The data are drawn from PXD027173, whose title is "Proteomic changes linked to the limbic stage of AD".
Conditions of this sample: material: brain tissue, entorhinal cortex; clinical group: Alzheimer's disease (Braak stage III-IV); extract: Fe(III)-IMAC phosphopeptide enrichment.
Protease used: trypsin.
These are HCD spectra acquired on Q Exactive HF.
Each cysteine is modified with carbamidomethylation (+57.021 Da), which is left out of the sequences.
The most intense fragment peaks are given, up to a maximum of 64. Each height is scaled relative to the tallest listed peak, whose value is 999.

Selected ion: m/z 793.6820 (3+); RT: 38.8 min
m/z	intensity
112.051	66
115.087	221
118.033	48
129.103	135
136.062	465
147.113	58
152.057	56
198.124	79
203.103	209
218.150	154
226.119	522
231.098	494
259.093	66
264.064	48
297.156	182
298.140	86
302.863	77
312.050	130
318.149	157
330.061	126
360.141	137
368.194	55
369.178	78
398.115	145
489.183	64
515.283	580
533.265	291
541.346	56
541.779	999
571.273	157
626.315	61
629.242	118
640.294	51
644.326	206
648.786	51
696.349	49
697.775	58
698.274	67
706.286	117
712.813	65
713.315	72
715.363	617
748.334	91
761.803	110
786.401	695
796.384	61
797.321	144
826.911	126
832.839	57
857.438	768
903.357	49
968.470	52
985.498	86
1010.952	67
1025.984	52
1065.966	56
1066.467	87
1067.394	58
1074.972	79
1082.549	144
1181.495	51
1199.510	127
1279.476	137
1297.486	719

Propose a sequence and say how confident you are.
TEEEGT[Phospho]PKESEPQAAAEPAEAK (0.99)

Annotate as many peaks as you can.
129.103 y1-H2O | 147.113 y1 | 198.124 internal PQ-CO | 203.103 a2 | 218.150 y2 | 226.119 internal PQ | 231.098 b2 | 259.093 internal EE | 297.156 internal PQA | 298.140 internal AEP | 360.141 b3 | 368.194 internal PQAA | 369.178 internal AAEP | 489.183 b4 | 515.283 y5 | 533.265 y11-NH3 2+ | 541.779 y11 2+ | 571.273 internal PKESE | 626.315 y6-H2O | 629.242 b6-H3PO4 | 644.326 y6 | 648.786 b12-H3PO4 2+ | 697.775 b12 2+ | 698.274 b12 2+ isotope | 712.813 b13-H3PO4 2+ | 713.315 b13-H3PO4 2+ isotope | 715.363 y7 | 748.334 b14-H3PO4 2+ | 761.803 b13 2+ | 786.401 y8 | 797.321 b14 2+ | 826.911 y16 2+ | 832.839 b15 2+ | 857.438 y9 | 968.470 y10-NH3 | 985.498 y10 | 1025.984 y20-H3PO4 2+ | 1065.966 y20-H2O 2+ | 1066.467 y20-NH3 2+ | 1074.972 y20 2+ | 1082.549 y11 | 1199.510 b11-H3PO4 | 1279.476 b11-H2O | 1297.486 b11

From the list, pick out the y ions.
y1, y2, y5, y6, y7, y8, y9, y10, y11, y16 and y20.

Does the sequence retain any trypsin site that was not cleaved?
1 in total, after K8.

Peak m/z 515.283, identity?
Peak at m/z 515.283, assigned y5: the last 5 residues (PAEAK), charge 1+.